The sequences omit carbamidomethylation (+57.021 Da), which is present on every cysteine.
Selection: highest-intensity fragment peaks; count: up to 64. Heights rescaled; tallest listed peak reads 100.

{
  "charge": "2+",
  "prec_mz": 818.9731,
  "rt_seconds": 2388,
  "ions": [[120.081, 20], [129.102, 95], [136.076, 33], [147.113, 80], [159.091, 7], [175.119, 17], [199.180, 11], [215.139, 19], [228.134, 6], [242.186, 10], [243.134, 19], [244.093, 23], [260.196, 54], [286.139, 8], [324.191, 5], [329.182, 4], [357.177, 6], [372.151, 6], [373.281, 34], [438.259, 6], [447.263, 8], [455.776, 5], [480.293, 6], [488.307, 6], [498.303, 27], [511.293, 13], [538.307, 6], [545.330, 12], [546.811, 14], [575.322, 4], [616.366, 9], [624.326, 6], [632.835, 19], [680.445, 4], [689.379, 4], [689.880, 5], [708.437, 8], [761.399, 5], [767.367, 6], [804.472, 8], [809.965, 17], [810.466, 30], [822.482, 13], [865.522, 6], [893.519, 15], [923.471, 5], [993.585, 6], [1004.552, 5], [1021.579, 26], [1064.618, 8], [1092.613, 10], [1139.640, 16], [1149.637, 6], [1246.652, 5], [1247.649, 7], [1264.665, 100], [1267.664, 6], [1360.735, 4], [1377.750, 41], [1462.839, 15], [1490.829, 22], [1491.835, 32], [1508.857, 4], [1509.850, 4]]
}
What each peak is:
* 147.113 = y1+
* 260.196 = y2+
* 373.281 = y3+
* 488.307 = y4+
* 545.330 = y5+
* 616.366 = y6+
* 1139.640 = y11+
* 243.134 = b2+
* 498.303 = b4+
* 708.437 = b6+
* 822.482 = b7+
* 893.519 = b8+
* 447.263 = b8++
* 1021.579 = b9+
* 511.293 = b9++
* 1092.613 = b10+
* 546.811 = b10++
* 1149.637 = b11+
* 575.322 = b11++
* 1264.665 = b12+
* 632.835 = b12++
* 1377.750 = b13+
* 689.379 = b13++
* 1490.829 = b14+
* 129.102 = y1-H2O+
* 242.186 = y2-H2O+
* 324.191 = b3-H2O+
* 480.293 = b4-H2O+
* 804.472 = b7-H2O+
* 438.259 = b8-H2O++
* 1004.552 = b9-NH3+
* 1246.652 = b12-H2O+
* 624.326 = b12-NH3++
* 215.139 = a2+
* 680.445 = a6+
* 865.522 = a8+
* 993.585 = a9+
* 1064.618 = a10+
* 1462.839 = a14+
* 809.965 = p-H2O++
* 810.466 = p-NH3++
* 228.134 = int(IN)
* 244.093 = int(AGD)
* 286.139 = int(GDL)
* 357.177 = int(AGDL)
* 372.151 = int(QAGD)
* 689.880 = b13++ iso1
* 1247.649 = b12-H2O+ iso1
* 1491.835 = b14+ iso1
Candidate sequences:
1. ELVRPINAQAGDLLK - firm
Modified residues: none; Error: +0.5 ppm; Matched intensity: 87%; Backbone bonds with an ion: 11 of 14; Residues whose order the peaks leave open: E1-L2, V3-R4, P5-I6

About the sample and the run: Protease used: trypsin. The instrument was Q Exactive HF.